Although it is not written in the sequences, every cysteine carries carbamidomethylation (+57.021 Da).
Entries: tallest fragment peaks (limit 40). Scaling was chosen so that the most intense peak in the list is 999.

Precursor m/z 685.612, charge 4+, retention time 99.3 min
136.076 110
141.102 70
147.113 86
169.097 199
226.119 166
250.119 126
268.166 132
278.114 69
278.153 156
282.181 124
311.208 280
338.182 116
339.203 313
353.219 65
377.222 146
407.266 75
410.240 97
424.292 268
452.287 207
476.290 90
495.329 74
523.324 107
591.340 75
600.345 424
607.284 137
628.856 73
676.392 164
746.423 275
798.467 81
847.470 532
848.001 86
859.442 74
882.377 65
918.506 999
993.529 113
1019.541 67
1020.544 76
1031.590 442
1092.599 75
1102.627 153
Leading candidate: SVHKVEPITK[+56.0262]HIGLVYSGMGPDYR
Assignment confidence: outside chance, 20%
Alternative assignments: SVHK[+56.0262]VEPITKHIGLVYSGMGPDYR (outside chance, 10%)
Assigned peaks, assuming the first: b2-H2O (169.097); y5 (607.284); y2 (338.182); Y immonium (136.076); b15++ (848.001); b14++ (798.467); y8 (882.377)

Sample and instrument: Organisms in this study: Escherichia coli and Homo sapiens. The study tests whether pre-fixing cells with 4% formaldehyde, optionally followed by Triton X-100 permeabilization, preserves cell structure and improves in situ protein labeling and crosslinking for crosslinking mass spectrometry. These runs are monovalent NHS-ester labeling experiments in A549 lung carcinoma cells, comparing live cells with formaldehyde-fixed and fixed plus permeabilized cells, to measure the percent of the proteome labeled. Recorded for this sample: strain: A549; material: cells; treatment: no fixation; dose: 1 mM labeling reagent; time: 30 min labeling; medium: Ham's F-12K with 10% FBS. The protease used was trypsin. Instrument used: Orbitrap Eclipse. Fragmentation used: HCD.